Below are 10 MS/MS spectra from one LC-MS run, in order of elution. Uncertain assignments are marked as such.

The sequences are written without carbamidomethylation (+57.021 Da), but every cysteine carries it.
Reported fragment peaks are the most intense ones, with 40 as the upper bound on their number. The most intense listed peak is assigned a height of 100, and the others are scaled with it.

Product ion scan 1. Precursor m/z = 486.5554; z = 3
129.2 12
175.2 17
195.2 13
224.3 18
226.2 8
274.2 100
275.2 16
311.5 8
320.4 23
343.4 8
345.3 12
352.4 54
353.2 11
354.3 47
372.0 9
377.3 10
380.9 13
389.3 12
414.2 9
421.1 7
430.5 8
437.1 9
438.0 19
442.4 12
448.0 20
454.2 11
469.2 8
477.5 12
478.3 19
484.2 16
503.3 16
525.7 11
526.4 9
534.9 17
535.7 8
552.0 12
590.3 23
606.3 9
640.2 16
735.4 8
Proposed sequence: QESRSS[Phospho]LSNDVR 55%; else QESRS[Phospho]SLSNDVR 30%; else QES[Phospho]RSSLSNDVR 5%; else QESRSSLS[Phospho]NDVR 5%
The peaks do not settle the modification site.
Annotation, assuming the first: y_1 at 175.2, y_3++ at 195.2, y_2 at 274.2, y_6-H2O++ at 343.4, y_6++ at 352.4, y_3 at 389.3, y_8-H3PO4++ at 430.5, prec-H3PO4+++ at 454.2, b_8-H2O++ at 469.2, b_8++ at 478.3, b_4-NH3 at 484.2, y_4 at 503.3, b_9-H2O++ at 526.4, y_10-H3PO4++ at 552.0, y_5 at 590.3

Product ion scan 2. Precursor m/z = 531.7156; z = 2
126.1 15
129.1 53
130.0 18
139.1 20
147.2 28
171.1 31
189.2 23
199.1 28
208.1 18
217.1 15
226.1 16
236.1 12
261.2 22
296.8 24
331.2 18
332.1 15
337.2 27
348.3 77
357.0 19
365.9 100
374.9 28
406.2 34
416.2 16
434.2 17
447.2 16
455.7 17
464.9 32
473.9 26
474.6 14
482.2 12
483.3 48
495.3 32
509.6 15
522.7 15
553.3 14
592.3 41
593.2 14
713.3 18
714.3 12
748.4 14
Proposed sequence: ESSS[Phospho]PFSNK 55%; else ESS[Phospho]SPFSNK 40%
The peaks do not settle the modification site.
Annotation, assuming the first: y_1-H2O at 129.1, y_1 at 147.2, a_2 at 189.2, b_2-H2O at 199.1, b_2 at 217.1, y_2 at 261.2, y_5++ at 296.8, y_3-NH3 or y_6-H3PO4++ at 331.2, y_3 at 348.3, y_7-H3PO4++ at 374.9, y_4 at 495.3, prec-H2O++ at 522.7, y_5 at 592.3, y_5 13C at 593.2, y_7-H3PO4 at 748.4

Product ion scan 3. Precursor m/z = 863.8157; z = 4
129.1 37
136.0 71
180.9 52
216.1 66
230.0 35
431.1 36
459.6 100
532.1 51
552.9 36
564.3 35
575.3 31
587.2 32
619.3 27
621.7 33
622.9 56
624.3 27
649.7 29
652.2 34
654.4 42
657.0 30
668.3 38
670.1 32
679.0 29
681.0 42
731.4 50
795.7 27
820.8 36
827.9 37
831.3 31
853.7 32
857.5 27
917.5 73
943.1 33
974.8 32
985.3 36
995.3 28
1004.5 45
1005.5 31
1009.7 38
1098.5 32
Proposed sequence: SQADDEEGDGDRESDSDDDS[Phospho]YS[Phospho]PSNKNETK 35%; else SQADDEEGDGDRESDS[Phospho]DDDSYS[Phospho]PSNKNETK 15%; else SQADDEEGDGDRES[Phospho]DSDDDSYS[Phospho]PSNKNETK 15%
The peaks do not settle the modification site.
Annotation, assuming the first: y_1-H2O at 129.1, Y immonium at 136.0, b_2 at 216.1, y_5 at 619.3, y_10++ at 624.3, b_15-NH3++ at 795.7, y_8 at 917.5, b_10 at 1004.5, b_10 13C at 1005.5

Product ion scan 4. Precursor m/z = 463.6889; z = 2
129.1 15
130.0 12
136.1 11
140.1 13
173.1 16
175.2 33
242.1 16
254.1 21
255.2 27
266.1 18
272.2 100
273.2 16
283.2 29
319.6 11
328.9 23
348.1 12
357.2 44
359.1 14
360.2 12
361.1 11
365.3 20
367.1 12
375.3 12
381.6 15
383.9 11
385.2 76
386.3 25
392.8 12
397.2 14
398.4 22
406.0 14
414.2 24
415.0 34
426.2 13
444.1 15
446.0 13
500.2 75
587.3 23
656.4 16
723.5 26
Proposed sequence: DGS[Phospho]SDIPR 95%
Annotation: b_2 at 173.1, y_1 at 175.2, b_3-H3PO4 at 242.1, y_2-H2O at 254.1, y_2 at 272.2, y_7-H3PO4++ at 357.2, y_3 at 385.2, y_3 13C at 386.3, prec-H3PO4++ at 415.0, b_5-H3PO4 at 444.1, y_4 at 500.2, y_5 at 587.3, y_6-H3PO4 at 656.4

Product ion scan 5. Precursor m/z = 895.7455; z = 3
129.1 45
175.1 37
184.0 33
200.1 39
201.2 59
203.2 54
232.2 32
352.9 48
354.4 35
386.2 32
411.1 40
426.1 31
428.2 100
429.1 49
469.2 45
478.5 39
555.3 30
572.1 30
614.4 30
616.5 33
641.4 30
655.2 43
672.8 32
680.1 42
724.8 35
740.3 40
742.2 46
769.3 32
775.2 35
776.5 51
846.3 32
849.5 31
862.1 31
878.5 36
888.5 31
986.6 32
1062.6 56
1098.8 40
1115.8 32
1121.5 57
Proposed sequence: SDSNSASSNREQDSVDTYSNIPVGR 90%
Annotation: y_1 or a_2 at 175.1, b_2 at 203.2, y_2 at 232.2, y_4 at 428.2, y_6 at 655.2, y_7 at 742.2, y_19++ at 1062.6, y_10 at 1121.5

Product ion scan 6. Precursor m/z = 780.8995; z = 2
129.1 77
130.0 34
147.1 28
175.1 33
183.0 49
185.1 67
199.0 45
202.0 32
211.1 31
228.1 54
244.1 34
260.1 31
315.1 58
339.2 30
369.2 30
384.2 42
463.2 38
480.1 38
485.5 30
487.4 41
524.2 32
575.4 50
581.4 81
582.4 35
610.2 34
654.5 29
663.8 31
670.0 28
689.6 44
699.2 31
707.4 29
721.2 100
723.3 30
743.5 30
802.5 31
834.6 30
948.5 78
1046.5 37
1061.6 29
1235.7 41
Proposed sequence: INSSLNIAS[Phospho]PSHLK 98%
Annotation: y_1-H2O at 129.1, y_1 at 147.1, b_2-NH3 at 211.1, b_2 at 228.1, y_2 at 260.1, b_3 at 315.1, b_4-H2O at 384.2, y_9++ at 524.2, y_5 at 581.4, y_5 13C at 582.4, y_8-H3PO4 at 834.6, y_9-H3PO4 at 948.5, y_9 at 1046.5, y_10-H3PO4 at 1061.6, y_12-H3PO4 at 1235.7

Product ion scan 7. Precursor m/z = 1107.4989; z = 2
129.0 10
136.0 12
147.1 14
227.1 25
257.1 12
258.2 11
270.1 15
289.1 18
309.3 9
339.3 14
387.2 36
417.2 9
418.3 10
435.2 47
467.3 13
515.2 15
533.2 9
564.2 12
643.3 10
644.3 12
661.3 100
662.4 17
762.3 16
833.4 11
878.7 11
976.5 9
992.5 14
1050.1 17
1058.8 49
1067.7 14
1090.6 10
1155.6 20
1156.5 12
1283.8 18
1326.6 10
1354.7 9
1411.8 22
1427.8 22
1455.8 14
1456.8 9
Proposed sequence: RIS[Phospho]QTYFNYQATPECQK 90%; else RISQT[Phospho]YFNYQATPECQK 10%
The peaks do not settle the modification site.
Annotation, assuming the first: y_1-H2O or a_1 at 129.0, Y immonium at 136.0, y_1 at 147.1, y_2-H2O at 257.1, b_2 at 270.1, b_3-H3PO4 at 339.3, y_3-H2O at 417.2, y_3 at 435.2, b_4-H3PO4 at 467.3, y_4 at 564.2, y_5-H2O at 643.3, y_5-NH3 at 644.3, y_5 at 661.3, y_5 13C at 662.4, y_6 at 762.3, y_7 at 833.4, b_7 at 976.5, b_8-H3PO4 at 992.5, prec-H3PO4++ at 1058.8, b_8 at 1090.6, b_9-H3PO4 at 1155.6, b_9-H3PO4 13C at 1156.5, b_11-H3PO4 at 1354.7

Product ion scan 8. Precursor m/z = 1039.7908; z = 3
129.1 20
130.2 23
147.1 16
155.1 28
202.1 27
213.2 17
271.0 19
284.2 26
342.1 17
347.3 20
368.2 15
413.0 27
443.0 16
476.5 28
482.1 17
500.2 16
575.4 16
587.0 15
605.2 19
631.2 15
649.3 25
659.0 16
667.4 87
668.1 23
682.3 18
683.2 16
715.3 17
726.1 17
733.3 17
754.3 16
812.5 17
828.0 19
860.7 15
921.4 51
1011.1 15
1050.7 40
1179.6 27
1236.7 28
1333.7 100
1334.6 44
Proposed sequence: NSSATGSIGSET[Phospho]PDLEGTPGEESTQEETVK 35%; else NSS[Phospho]ATGSIGSETPDLEGTPGEESTQEETVK 15%; else NSSATGS[Phospho]IGSETPDLEGTPGEESTQEETVK 10%; else NSSATGSIGSETPDLEGT[Phospho]PGEESTQEETVK 10%
The peaks do not settle the modification site.
Annotation, assuming the first: y_1-H2O at 129.1, y_1-NH3 at 130.2, y_1 at 147.1, b_2 at 202.1, b_3-H2O at 271.0, b_4-H2O at 342.1, y_3 at 347.3, y_4 at 476.5, b_6-H2O at 500.2, b_7 or y_5 at 605.2, y_12++ at 667.4, y_6-H2O at 715.3, y_6 at 733.3, y_8 at 921.4, y_9 at 1050.7, y_10 at 1179.6, y_11 at 1236.7, y_12 at 1333.7, y_12 13C at 1334.6

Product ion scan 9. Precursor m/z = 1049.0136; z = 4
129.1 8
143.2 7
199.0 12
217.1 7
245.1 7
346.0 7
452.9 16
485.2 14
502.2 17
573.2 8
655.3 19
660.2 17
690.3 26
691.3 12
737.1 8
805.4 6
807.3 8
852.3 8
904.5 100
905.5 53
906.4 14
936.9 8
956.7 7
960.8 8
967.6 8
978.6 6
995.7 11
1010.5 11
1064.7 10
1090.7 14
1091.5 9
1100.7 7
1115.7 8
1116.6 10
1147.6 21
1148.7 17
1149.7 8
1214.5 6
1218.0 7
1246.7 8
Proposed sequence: AVITNRPGSVS[Phospho]PIKS[Phospho]PTSNFTTNTTQSVGSVPFSAPTER 20%; else AVITNRPGSVS[Phospho]PIKSPTSNFTTNTTQS[Phospho]VGSVPFSAPTER 5%; else AVITNRPGSVS[Phospho]PIKSPTS[Phospho]NFTTNTTQSVGSVPFSAPTER 5%
The peaks do not settle the modification site.
Annotation, assuming the first: a_2 at 143.2, y_8++ at 452.9, y_4-NH3 at 485.2, y_4 at 502.2, y_5 at 573.2, b_6 at 655.3, y_6 at 660.2, y_7 at 807.3, y_8 at 904.5, y_8 13C at 905.5, a_10 at 967.6, b_10 at 995.7, y_10 at 1090.7, y_10 13C at 1091.5, y_11 at 1147.6, y_11 13C at 1148.7, y_12 at 1246.7

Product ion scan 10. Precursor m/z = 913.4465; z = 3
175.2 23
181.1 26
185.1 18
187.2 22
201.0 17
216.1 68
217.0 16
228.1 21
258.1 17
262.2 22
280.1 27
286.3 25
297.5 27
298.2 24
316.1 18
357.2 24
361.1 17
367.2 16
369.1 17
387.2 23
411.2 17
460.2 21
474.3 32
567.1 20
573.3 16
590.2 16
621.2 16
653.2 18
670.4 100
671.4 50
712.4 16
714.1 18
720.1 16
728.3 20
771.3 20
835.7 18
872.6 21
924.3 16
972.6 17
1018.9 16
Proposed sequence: SQVGEAPSLLSSNNTS[Phospho]NSNTPVSVIR 25%; else SQVGEAPS[Phospho]LLSSNNTSNSNTPVSVIR 20%; else SQVGEAPSLLSSNNT[Phospho]SNSNTPVSVIR 15%; else SQVGEAPSLLS[Phospho]SNNTSNSNTPVSVIR 10%
The peaks do not settle the modification site.
Annotation, assuming the first: y_1 at 175.2, b_2 at 216.1, y_3 at 387.2, y_4 at 474.3, y_5 at 573.3, y_6 at 670.4, y_6 13C at 671.4, a_8 at 728.3, y_7 at 771.3, y_9 at 972.6

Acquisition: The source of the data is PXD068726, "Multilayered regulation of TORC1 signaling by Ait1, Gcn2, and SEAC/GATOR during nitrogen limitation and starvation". Species: Saccharomyces cerevisiae. The protease here was trypsin. Spectra were acquired on Orbitrap Fusion Lumos. Fragment tolerance: 0.5 m/z.